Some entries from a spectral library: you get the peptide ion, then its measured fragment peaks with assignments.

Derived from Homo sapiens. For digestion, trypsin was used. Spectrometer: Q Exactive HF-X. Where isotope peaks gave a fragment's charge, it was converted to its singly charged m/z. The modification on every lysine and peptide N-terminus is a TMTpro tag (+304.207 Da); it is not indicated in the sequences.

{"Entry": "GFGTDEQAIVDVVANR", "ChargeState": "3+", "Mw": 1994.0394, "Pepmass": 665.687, "masses": [110.0717, 120.0811, 136.0759, 157.1338, 158.0925, 175.1192, 185.1286, 185.1651, 187.1080, 215.1028, 217.0821, 230.1704, 240.0981, 245.0770, 255.1090, 256.0929, 258.1086, 266.1500, 272.1354, 289.1621, 305.2143, 314.1714, 326.1461, 328.1869, 343.1726, 355.1249, 360.1991, 362.2359, 373.1356, 385.2085, 391.7039, 451.3206, 459.2677, 481.3101, 509.3051, 517.3672, 558.3364, 566.3272, 588.4050, 621.3683, 639.3793, 646.3847, 649.3635, 656.3367, 667.3745, 673.3633, 764.3903, 772.4319, 774.3760, 782.4019, 816.5168, 875.4231, 883.4496, 885.5162, 893.4328, 911.4438, 928.4706, 956.5535, 1011.5080, 1021.4912, 1039.5035, 1084.6135, 1092.5289, 1110.5399], "heights": [13, 8, 5, 8, 6, 27, 5, 7, 4, 8, 11, 6, 16, 32, 5, 6, 8, 8, 11, 8, 6, 18, 6, 8, 10, 7, 19, 18, 5, 5, 7, 6, 22, 6, 33, 4, 68, 34, 6, 6, 7, 5, 26, 4, 46, 67, 25, 95, 5, 100, 7, 5, 6, 50, 21, 54, 6, 36, 5, 7, 24, 5, 5, 47], "assignment": ["", "immonium F", "", "int. AI-CO", "y1-NH3", "y1", "int. AI", "", "int. VD-CO", "int. VD", "int. TD", "", "int. EQ-H2O", "int. DE", "", "", "int. EQ", "", "y2-NH3", "y2", "whole tag", "int. VDV", "", "int. IVD", "y3-NH3", "int. DEQ-H2O", "y3", "b1", "int. DEQ", "int. DVVA", "", "", "y4", "a2", "b2", "", "y5", "b3", "", "", "a4", "", "b4-H2O", "y6-NH3", "b4", "y6", "b5-H2O", "y7", "", "b5", "", "", "a6", "y8", "b6-H2O", "b6", "", "y9", "a7", "b7-H2O", "b7", "y10", "b8-H2O", "b8"]}
Reliability: near certain

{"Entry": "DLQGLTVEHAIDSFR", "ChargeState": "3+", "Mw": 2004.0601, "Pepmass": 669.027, "masses": [110.0717, 120.0811, 136.0757, 143.1182, 157.1335, 158.0925, 173.1286, 175.1191, 181.1087, 185.1287, 201.1234, 209.1034, 212.1030, 230.1704, 249.0981, 254.1510, 267.1090, 300.4377, 300.4517, 305.1613, 305.2142, 322.1877, 323.2249, 338.1462, 388.2881, 409.2197, 420.2418, 433.2732, 451.3205, 458.2651, 504.3106, 507.2199, 524.2465, 533.3260, 550.3532, 565.3672, 573.3327, 591.3436, 622.3853, 637.3309, 661.3851, 693.4217, 701.3806, 708.3680, 718.4065, 802.4394, 803.4960, 831.4902, 845.4272, 887.5274, 888.5181, 914.5275, 915.5251, 916.5253, 932.5384, 974.4685, 975.4725, 1014.5923, 1031.6052, 1073.5377, 1160.6475, 1174.5854, 1297.7076, 1344.6917], "heights": [84, 20, 6, 6, 7, 10, 11, 35, 5, 6, 9, 11, 16, 12, 9, 12, 9, 5, 6, 6, 18, 7, 16, 7, 9, 65, 38, 5, 28, 26, 8, 5, 18, 35, 12, 9, 7, 40, 38, 33, 50, 22, 6, 68, 100, 44, 8, 28, 46, 19, 6, 14, 42, 54, 31, 17, 24, 58, 5, 25, 15, 29, 5, 18], "assignment": ["immonium H", "immonium F", "", "", "int. AI-CO", "y1-NH3", "int. TV-CO", "y1", "int. HA-CO", "int. AI", "int. TV", "int. HA", "", "", "int. EH-H2O", "", "int. EH", "", "", "y2-NH3", "whole tag", "y2", "", "int. EHA", "", "y3", "b1", "", "", "", "", "y4-NH3", "y4", "b2", "", "", "", "", "", "y5", "b3", "", "b4-NH3", "y6", "b4", "", "a5", "b5", "y7", "", "", "b6-H2O", "", "", "b6", "y8", "", "", "b7", "y9", "b8", "y10", "b9", "y12"]}
Reliability: near certain

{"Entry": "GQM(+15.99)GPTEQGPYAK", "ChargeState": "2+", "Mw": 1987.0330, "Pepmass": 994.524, "masses": [230.1705, 232.1772, 233.1800, 276.2165, 300.4407, 305.2143, 362.2360, 388.2889, 451.3206, 462.3003, 490.2953, 522.3582, 545.3421, 573.3325, 630.3542, 637.3316, 685.4224, 694.3534, 782.4745, 800.4608, 821.4098, 828.4553, 839.4963, 892.4526, 929.5000, 935.4567, 936.4401, 950.5292, 954.5166, 957.4991, 967.5562, 968.5579, 1021.4953, 1038.5221, 1078.5879, 1085.5562, 1096.5983, 1142.5804, 1149.5533, 1206.5776, 1292.6823, 1295.7024, 1351.7214, 1375.7015, 1402.6952, 1434.7574, 1473.7278, 1538.7366, 1620.8344, 1677.8538, 1692.8760, 1695.8862, 1745.8855, 1751.9062, 1762.9230, 1763.9109, 1767.9219, 1810.8907, 1827.9076, 1832.9215, 1838.9960, 1924.0443, 1973.0159, 1989.0453], "heights": [32, 7, 12, 5, 5, 22, 21, 5, 66, 21, 46, 35, 8, 21, 21, 13, 5, 13, 48, 6, 6, 13, 71, 6, 9, 5, 36, 21, 8, 27, 8, 11, 15, 4, 5, 33, 13, 17, 16, 8, 5, 17, 20, 4, 12, 12, 12, 7, 6, 4, 4, 4, 15, 18, 9, 58, 85, 6, 16, 28, 14, 100, 7, 28], "assignment": ["", "", "", "", "", "whole tag", "b1", "", "y1", "a2", "b2", "y2", "", "b3-CH4SO", "b4-CH4SO", "b3", "y3", "b4", "y4", "", "", "b6-CH4SO", "y5", "b6", "", "", "", "y6-NH3", "", "b7-CH4SO", "y6", "", "b7", "", "y7-H2O", "b8-CH4SO", "y7", "b9-CH4SO", "b8", "b9", "", "", "y10", "", "b11-CH4SO", "y11-CH4SO", "b12-CH4SO", "", "", "", "", "", "", "", "", "", "", "", "", "", "", "", "", ""]}
Reliability: near certain